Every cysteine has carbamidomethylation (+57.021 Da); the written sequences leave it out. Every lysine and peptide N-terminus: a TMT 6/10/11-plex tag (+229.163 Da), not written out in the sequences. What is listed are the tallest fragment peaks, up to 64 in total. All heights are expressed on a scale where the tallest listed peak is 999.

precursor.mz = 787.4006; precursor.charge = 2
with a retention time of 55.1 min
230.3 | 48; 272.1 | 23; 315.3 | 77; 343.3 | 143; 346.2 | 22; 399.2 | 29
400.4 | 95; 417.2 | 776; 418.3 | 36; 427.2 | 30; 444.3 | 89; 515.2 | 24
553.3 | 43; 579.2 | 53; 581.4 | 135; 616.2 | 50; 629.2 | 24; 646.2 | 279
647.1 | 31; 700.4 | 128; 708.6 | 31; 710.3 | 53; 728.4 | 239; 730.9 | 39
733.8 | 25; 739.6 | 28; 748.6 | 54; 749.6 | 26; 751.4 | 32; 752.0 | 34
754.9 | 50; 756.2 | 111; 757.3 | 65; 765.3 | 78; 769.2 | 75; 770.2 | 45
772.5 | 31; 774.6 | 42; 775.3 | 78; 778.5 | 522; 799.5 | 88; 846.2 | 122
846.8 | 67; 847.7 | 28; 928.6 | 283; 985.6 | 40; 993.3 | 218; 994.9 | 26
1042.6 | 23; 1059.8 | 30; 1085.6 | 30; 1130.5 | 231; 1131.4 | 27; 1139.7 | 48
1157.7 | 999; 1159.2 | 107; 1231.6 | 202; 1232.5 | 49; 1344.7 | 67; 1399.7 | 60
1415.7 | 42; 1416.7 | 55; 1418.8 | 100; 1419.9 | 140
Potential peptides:
1. LTHFAEGGDAGNR	0.99
Modified residues: only the fixed ones; Molecular formula: C64[13C]4H105N20[15N]O22; Calculated monoisotopic mass: 1572.7848 Da; Error: +1.2 ppm; Share of listed intensity explained: 74%; Backbone bonds with an ion: 11 of 12; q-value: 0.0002; From protein: Multisubstrate pseudouridine synthase 7 (PAPYR_1242, A0ABQ8USG0); Position in protein: 861-873; Stretches of unproven order: G11-N12
Assignments: 346.2 y3, 417.2 y4, 646.2 y7, 775.3 y8, 846.2 y9, 993.3 y10, 1130.5 y11, 1231.6 y12, 343.3 b1, 444.3 b2, 581.4 b3, 728.4 b4, 799.5 b5, 928.6 b6, 985.6 b7, 1042.6 b8, 1157.7 b9, 1399.7 b12, 272.1 y2-NH3, 399.2 y4-H2O, 515.2 y5-NH3, 629.2 y7-NH3, 1139.7 b9-H2O, 315.3 a1, 553.3 a3, 700.4 a4, 778.5 parent-H2O 2+, 418.3 y4 isotope, 647.1 y7 isotope, 1131.4 y11 isotope, 1232.5 y12 isotope

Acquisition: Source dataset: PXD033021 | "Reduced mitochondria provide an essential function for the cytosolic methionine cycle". The sample comes from Paratrimastix pyriformis. Conditions of this sample: material: cells; tmt channels: differential centrifugation subcellular fractions (LOPIT). Protein cleavage by trypsin. Fragment spectra were generated by CID and measured on Orbitrap Fusion. Fragment tolerance: 0.5 m/z.